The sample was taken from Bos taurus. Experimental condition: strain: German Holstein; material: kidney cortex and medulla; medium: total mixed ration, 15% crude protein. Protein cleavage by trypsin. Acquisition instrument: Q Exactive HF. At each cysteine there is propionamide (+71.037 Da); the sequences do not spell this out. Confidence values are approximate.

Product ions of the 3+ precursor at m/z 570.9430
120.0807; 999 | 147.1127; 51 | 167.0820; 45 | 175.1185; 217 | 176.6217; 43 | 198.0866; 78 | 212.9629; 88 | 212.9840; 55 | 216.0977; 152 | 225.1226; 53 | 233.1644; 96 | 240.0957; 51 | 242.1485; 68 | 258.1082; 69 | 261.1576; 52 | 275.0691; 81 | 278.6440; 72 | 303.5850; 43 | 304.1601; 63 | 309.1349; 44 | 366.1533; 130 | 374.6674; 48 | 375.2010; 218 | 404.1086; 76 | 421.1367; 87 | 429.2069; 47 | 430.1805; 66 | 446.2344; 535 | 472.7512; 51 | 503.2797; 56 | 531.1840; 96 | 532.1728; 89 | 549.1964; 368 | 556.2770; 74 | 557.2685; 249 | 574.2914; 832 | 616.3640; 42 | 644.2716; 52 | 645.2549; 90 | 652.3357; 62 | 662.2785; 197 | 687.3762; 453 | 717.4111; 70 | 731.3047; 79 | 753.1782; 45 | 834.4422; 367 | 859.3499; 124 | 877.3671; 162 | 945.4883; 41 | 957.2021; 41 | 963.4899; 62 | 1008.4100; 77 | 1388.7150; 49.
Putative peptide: QM[+31.9898]EQISQFLQAAER, 90%
Chemical formula: C71H115N21O26S
Calculated mass: 1709.8043 Da
Mass error: +1.7 ppm
Bond coverage: 10 of 13
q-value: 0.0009
Residues whose order the peaks leave open: Q1-E3, S6-Q7
Fragment matches: y1 = 175.1185 | y2 = 304.1601 | y3 = 375.2010 | y4 = 446.2344 | y5 = 574.2914 | y6 = 687.3762 | y7 = 834.4422 | b3 = 421.1367 | b4 = 549.1964 | b5 = 662.2785 | b7 = 877.3671 | y4-NH3 = 429.2069 | y5-H2O = 556.2770 | y5-NH3 = 557.2685 | y5-H2O^2 = 278.6440 | y8-H2O^2 = 472.7512 | b2-NH3 = 275.0691 | b3-NH3 = 404.1086 | b4-H2O = 531.1840 | b4-NH3 = 532.1728 | b5-H2O = 644.2716 | b5-NH3 = 645.2549 | b6-H2O = 731.3047 | b7-H2O = 859.3499 | int. SQ-H2O = 198.0866 | int. SQ = 216.0977 | int. FL-CO = 233.1644 | int. EQ-H2O = 240.0957 | int. QI = 242.1485 | int. EQ = 258.1082 | int. FL = 261.1576 | immonium F = 120.0807